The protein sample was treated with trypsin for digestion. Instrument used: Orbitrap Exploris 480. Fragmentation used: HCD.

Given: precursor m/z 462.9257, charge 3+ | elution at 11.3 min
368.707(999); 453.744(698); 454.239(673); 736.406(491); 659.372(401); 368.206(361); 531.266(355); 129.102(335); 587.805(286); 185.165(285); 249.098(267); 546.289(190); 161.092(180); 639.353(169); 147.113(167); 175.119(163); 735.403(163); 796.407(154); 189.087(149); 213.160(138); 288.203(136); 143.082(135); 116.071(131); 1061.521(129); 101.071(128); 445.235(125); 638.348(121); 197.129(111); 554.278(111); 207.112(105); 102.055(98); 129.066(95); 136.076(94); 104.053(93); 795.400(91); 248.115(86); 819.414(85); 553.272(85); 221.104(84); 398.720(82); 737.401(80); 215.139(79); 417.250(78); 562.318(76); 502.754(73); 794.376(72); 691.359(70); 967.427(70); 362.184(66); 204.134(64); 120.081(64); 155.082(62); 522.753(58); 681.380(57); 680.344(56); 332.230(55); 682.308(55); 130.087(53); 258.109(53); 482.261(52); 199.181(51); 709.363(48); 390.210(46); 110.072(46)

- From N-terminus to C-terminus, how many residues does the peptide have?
  A total of 13 residues.

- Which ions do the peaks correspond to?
  531.266 is y10++; 129.102 is y1-H2O+; 587.805 is y11++; 185.165 is a2+; 147.113 is y1+; 213.160 is b2+; 1061.521 is y10+; 101.071 is Imm-Q; 102.055 is Imm-E; 819.414 is y7+; 562.318 is y5+; 502.754 is y9++; 691.359 is y6+; 204.134 is y2+; 522.753 is y10-NH3++; 332.230 is y3+; 130.087 is y1-NH3+

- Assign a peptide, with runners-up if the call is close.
  VLIGGQQETEKGK
Assignment confidence: 99%
Runners-up: none

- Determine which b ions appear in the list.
  b2.

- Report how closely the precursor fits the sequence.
  Expected m/z 462.9244; deviation +2.8 ppm.